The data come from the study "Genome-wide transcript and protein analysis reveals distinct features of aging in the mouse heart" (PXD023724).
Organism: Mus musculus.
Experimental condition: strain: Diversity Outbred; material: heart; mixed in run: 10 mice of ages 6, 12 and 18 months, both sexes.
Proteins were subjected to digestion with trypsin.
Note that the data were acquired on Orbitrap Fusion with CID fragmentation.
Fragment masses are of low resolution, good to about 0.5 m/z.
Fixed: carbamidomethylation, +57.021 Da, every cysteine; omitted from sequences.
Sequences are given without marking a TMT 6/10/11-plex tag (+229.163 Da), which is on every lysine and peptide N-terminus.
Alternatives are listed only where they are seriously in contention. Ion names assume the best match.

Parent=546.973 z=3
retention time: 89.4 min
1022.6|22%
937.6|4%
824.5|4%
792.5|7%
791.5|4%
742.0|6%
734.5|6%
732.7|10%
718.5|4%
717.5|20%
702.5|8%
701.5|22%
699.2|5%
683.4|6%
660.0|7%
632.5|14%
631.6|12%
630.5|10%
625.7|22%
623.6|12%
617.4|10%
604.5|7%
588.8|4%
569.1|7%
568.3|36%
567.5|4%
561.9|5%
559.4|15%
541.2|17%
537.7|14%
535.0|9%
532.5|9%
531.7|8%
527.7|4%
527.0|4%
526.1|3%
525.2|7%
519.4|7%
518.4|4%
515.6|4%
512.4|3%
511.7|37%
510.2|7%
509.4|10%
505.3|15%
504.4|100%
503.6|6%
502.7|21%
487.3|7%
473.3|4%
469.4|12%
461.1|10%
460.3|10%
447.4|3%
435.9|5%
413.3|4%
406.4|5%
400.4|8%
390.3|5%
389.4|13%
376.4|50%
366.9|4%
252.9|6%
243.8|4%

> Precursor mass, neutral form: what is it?
1637.897 Da, found by subtracting 1.00728 from the m/z and multiplying the difference by 3.

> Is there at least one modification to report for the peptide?
The answer is no.

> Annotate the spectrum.
- 376.4: y1 +K
- 504.4: y2 +Q
- 617.4: y3 +L
- 366.9: y4++ +D
- 792.5: b5
- 1022.6: b7 +DD
- 511.7: b7++
- 502.7: b7-H2O++
- 623.6: b9-H2O++
- 568.3: b8++ or y8++
- 632.5: b9++ or y9-H2O++
- 541.2: precursor-H2O+++

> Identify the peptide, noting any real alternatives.
1. QFTSVDDLQK, secure